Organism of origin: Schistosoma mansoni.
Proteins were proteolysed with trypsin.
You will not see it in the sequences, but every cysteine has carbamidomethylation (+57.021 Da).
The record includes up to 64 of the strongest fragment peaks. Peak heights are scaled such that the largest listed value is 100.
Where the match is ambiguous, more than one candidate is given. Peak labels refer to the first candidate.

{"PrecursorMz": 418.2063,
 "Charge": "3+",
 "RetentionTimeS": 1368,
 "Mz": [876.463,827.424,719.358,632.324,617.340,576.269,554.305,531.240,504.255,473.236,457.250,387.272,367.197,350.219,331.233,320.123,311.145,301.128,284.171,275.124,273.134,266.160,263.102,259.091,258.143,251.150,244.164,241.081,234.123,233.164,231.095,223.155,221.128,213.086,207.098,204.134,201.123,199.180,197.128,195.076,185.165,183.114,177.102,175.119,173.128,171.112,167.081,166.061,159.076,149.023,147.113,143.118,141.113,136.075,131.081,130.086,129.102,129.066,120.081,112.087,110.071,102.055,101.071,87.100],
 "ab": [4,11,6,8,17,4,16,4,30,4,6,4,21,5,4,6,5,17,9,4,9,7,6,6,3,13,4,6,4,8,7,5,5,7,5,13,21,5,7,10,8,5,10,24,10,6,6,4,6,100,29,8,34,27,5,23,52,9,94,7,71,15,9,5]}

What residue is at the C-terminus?
Lysine (K).

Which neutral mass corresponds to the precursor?
By the relation M = (m/z − 1.00728) × 3, M is 1251.597 Da.

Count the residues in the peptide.
Residue count: 11.

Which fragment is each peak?
147.113 y1+ +K, 284.171 y2+ +H, 632.324 y5+ +PNH, 719.358 y6+ +S, 159.076 b2+ +TG, 129.102 y1-H2O+, 130.086 y1-NH3+, 266.160 y2-H2O+, 131.081 a2+, 320.123 internal GFD, 110.071 imm(H), 120.081 imm(F)

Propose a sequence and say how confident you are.
TGFDISPNHHK
Posterior probability: 99%

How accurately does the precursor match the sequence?
The calculated m/z comes out at 418.2072, for an error of -2.0 ppm.

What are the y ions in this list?
y1, y2, y5 and y6.